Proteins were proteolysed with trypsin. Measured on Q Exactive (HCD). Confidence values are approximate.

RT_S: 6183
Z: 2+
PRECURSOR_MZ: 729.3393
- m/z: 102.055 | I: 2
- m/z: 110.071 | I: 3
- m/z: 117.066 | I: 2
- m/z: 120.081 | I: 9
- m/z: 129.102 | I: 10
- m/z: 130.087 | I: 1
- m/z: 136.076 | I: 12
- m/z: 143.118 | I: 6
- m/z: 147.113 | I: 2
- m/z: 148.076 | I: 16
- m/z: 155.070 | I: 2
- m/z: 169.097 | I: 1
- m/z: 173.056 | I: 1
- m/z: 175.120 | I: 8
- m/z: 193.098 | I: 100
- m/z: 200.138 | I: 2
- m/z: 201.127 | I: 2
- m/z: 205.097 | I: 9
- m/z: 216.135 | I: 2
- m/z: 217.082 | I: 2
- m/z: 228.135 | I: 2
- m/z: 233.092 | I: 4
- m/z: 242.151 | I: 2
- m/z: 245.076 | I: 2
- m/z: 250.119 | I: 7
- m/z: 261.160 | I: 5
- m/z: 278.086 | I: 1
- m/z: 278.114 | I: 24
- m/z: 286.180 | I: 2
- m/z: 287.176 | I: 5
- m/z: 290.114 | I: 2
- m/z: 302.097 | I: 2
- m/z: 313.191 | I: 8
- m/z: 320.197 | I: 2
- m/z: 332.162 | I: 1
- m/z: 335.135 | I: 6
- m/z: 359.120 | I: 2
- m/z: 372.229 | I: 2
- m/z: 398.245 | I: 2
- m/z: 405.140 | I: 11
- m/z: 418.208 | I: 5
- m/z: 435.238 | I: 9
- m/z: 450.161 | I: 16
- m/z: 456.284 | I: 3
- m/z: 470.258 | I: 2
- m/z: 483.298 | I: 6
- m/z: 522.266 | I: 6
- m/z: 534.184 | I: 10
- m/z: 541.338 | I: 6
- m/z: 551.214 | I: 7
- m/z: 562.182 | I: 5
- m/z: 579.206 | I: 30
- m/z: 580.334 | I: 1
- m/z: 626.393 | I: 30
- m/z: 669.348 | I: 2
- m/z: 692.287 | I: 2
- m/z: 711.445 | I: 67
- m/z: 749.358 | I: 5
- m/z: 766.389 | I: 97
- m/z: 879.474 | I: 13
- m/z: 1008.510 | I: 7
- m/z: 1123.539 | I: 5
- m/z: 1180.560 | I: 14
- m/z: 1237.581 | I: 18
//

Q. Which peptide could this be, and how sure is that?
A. (+57.02)-YGGDEIPFSPYR
Confidence: 0.85

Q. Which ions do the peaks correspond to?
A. 102.055 imm E, 120.081 imm F, 136.076 imm Y, 173.056 internal-GD, 175.120 y1, 193.098 a1, 217.082 internal-DE-CO, 245.076 internal-DE, 250.119 a2, 278.114 b2, 302.097 internal-GDE, 332.162 internal-PFS, 335.135 b3, 359.120 internal-GGDE, 418.208 y3-NH3, 435.238 y3, 450.161 b4, 522.266 y4, 551.214 a5, 579.206 b5, 692.287 b6, 749.358 y6-NH3, 766.389 y6, 879.474 y7, 1008.510 y8, 1123.539 y9, 1180.560 y10, 1237.581 y11

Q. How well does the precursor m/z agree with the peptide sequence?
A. The m/z calculates to 729.3384, so the error is +1.2 ppm.